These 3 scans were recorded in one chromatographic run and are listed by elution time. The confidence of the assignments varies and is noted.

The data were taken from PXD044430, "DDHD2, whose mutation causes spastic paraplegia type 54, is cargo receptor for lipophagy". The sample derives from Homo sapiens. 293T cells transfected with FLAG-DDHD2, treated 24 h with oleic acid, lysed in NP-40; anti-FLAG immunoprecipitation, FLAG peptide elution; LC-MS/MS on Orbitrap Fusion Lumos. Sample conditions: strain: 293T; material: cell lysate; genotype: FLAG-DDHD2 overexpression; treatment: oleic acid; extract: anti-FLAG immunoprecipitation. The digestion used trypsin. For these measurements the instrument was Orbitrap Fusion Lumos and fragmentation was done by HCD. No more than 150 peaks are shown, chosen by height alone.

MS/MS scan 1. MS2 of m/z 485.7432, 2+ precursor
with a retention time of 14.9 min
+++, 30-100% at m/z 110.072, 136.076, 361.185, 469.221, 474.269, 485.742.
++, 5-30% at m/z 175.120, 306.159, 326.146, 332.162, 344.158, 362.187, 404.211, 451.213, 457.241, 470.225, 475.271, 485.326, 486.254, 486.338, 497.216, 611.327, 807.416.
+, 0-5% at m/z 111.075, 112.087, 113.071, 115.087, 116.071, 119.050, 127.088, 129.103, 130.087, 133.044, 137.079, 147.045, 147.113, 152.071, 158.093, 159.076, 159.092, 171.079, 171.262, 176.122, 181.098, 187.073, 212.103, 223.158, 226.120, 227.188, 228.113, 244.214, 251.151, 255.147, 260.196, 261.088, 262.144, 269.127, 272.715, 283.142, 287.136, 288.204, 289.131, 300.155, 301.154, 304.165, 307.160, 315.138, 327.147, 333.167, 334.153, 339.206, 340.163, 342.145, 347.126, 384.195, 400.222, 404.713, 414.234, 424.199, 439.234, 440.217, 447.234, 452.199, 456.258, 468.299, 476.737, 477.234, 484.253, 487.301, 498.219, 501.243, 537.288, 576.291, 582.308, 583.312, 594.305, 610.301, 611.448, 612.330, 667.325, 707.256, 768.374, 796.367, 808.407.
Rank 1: YD(-h2o)VHLGER (0.90)
Mods: dehydration on D2
Calculated monoisotopic mass: 969.4668 Da
Precursor neutral mass: 969.472 Da
Matched peaks:
imm(H) 110.07
imm(H) isotope 111.08
imm(R-NH3) 112.09
imm(Y) 136.08
imm(Y) isotope 137.08
y1-NH3 158.09
internal-GE-CO 159.08
y1 175.12
y1 isotope 176.12
internal-GE 187.07
internal-HL-CO 223.16
internal-HL 251.15
b2 261.09
y2-NH3 287.14
internal-LGE 300.16
y2 304.17
a3 332.16
a3 isotope 333.17
internal-D(-h2o)VH 334.15
b3-H2O 342.15
y3-NH3 344.16
y3 361.19
y3 isotope 362.19
y7++ 404.21
y7++ isotope 404.71
internal-D(-h2o)VHL 447.23
y4-H2O 456.26
y4-NH3 457.24
a4 469.22
a4 isotope 470.23
y4 474.27
y4 isotope 475.27
precursor-H2O++ 476.74
precursor-NH3++ 477.23
precursor++ 485.74
b4 497.22
b4 isotope 498.22
a5 582.31
a5 isotope 583.31
y5-NH3 594.31
b5 610.30
y5 611.33
y5 isotope 612.33
b6 667.33
a7 768.37
b7 796.37
y7 807.42

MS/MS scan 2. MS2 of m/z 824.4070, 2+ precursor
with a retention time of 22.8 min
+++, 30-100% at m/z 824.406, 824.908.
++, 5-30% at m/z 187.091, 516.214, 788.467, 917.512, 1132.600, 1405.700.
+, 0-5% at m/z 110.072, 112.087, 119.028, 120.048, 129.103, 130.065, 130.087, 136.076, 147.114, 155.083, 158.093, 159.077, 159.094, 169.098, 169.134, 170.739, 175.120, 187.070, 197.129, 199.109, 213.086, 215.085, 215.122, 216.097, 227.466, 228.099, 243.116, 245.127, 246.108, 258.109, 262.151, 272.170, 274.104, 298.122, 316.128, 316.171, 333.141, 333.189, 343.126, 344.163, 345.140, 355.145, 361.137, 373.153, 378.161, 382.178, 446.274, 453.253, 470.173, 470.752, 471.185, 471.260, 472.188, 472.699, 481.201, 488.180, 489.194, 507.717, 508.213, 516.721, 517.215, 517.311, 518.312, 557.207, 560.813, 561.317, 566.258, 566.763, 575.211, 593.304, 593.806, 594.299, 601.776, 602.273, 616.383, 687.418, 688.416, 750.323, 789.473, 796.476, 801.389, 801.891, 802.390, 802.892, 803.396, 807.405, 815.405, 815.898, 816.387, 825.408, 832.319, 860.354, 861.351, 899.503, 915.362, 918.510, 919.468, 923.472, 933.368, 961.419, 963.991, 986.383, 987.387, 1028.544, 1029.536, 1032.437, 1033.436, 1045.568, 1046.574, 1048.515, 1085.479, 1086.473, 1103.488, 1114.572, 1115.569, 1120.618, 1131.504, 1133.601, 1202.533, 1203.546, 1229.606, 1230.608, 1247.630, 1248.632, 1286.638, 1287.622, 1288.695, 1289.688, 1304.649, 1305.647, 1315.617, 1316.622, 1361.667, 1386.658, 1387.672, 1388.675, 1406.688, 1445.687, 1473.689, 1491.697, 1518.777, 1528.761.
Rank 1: unknown
Precursor neutral mass: 1646.799 Da

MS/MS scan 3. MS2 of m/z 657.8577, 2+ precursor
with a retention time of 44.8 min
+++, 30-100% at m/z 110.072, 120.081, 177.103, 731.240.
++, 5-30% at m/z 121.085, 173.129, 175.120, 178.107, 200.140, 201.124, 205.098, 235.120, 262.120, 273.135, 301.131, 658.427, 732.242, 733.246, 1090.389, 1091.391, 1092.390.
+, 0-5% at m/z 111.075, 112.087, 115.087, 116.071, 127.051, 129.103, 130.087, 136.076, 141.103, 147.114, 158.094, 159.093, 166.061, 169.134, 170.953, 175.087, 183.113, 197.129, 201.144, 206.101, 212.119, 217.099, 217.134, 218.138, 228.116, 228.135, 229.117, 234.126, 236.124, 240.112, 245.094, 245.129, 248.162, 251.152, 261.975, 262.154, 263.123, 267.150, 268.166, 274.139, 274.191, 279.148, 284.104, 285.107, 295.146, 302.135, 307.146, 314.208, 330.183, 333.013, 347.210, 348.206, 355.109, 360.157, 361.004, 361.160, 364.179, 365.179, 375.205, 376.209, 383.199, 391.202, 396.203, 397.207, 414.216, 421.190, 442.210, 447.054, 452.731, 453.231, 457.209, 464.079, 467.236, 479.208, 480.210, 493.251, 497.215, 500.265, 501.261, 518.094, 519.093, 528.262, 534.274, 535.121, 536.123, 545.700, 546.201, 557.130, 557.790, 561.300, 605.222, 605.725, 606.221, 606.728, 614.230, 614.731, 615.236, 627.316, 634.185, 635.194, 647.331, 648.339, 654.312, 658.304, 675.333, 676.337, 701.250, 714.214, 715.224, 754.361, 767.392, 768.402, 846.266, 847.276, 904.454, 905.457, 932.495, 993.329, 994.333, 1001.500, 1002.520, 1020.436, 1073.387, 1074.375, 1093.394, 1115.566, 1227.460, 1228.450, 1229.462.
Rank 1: TVLPHLYNETK (0.85); or anything else (0.15)
Mods: none
Calculated monoisotopic mass: 1313.6980 Da
Precursor neutral mass: 1313.701 Da
Cleavage: one end was not made by the enzyme
Matched peaks:
imm(H) 110.07
imm(H) isotope 111.08
y1-H2O 129.10
y1-NH3 130.09
imm(Y) 136.08
y1 147.11
a2 173.13
b2-H2O 183.11
b2 201.12
y2 248.16
b3 314.21
y7++ 452.73
y7++ isotope 453.23
y8++ 501.26
b9++ 534.27
y9++ 557.79
y5 654.31
y6 767.39
y6 isotope 768.40
y7 904.45
y7 isotope 905.46
y8 1001.50